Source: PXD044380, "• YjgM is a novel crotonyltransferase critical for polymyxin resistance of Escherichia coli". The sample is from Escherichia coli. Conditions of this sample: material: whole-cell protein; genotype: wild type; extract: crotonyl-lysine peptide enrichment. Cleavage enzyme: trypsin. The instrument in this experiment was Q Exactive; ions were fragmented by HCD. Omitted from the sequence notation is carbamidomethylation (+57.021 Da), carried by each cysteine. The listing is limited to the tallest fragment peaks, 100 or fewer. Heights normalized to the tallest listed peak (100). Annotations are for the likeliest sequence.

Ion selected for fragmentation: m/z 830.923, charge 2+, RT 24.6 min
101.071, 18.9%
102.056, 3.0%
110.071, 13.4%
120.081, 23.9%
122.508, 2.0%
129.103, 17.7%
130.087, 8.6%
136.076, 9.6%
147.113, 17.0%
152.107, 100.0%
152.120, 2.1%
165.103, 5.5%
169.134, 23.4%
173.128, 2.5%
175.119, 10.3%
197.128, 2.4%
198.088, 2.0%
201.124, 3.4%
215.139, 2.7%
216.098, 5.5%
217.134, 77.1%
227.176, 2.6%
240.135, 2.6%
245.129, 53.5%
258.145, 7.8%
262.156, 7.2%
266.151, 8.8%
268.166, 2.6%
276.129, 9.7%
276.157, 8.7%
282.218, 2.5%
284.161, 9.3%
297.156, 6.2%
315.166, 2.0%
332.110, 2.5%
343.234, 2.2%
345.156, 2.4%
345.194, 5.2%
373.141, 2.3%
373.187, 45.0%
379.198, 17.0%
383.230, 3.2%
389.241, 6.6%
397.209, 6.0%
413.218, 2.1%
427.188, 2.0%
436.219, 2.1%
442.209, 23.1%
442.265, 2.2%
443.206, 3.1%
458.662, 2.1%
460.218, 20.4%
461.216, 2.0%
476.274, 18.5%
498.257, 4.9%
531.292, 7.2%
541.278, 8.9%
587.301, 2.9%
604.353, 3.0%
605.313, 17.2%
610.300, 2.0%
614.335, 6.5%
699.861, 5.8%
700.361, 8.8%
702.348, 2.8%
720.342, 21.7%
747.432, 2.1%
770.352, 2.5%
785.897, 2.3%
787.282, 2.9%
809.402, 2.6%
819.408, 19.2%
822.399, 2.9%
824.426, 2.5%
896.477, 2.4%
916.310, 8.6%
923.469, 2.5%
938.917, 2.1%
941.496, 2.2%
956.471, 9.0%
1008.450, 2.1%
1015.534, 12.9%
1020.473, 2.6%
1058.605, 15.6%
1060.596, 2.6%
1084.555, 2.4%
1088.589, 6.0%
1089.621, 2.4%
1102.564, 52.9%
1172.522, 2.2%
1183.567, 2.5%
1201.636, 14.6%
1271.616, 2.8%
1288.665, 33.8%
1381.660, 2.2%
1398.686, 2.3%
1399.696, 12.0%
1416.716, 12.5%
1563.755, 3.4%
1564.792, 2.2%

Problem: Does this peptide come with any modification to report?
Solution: Yes: crotonylation on K7.

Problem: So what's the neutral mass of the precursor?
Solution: 1659.831 Da. Working: subtract the proton mass 1.00728 from the m/z, then multiply by 2.

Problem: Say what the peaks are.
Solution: y1 +K 147.113; y2 +E 276.157; y3 +L 389.241; y4 +S 476.274; y5 +E 605.313; y6 +D 720.342; y7 +V 819.408; y8 +K[+68.0262] 1015.534; y9 +S 1102.564; y10 +V 1201.636; y11 +S 1288.665; y12 +Q 1416.716; b2 +PF 245.129; b3 +Q 373.187; b4 +S 460.218; b8 941.496; y1-H2O 129.103; y1-NH3 130.087; y2-H2O 258.145; y5-H2O 587.301; y9-H2O 1084.555; y12-NH3 1399.696; y12-H2O++ 699.861; y12-NH3++ 700.361; b4-H2O 442.209; b5-H2O 541.278; b7-H2O 824.426; b7-NH3++ 413.218; a2 217.134; a3 345.194; int. SL-CO 173.128; int. QS-H2O 198.088; int. SL 201.124; int. QS 216.098; int. SK[+68.0262]-H2O 266.151; int. SK[+68.0262] 284.161; int. QSV-H2O 297.156; int. QSV 315.166; int. DES 332.110; int. VSK[+68.0262] 383.230; int. SK[+68.0262]VD 498.257; Q immonium 101.071; E immonium 102.056; F immonium 120.081

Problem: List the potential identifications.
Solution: PFQSVSK[+68.0262]VDESLEK
Confidence: good, 90%

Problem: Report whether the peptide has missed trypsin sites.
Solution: Zero.

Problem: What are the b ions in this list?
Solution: b2, b3, b4 and b8.

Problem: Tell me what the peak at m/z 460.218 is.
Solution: m/z 460.218 represents b4, namely the first 4 residues (PFQS), charge 1+.

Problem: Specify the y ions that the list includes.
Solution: y1, y2, y3, y4, y5, y6, y7, y8, y9, y10, y11 and y12.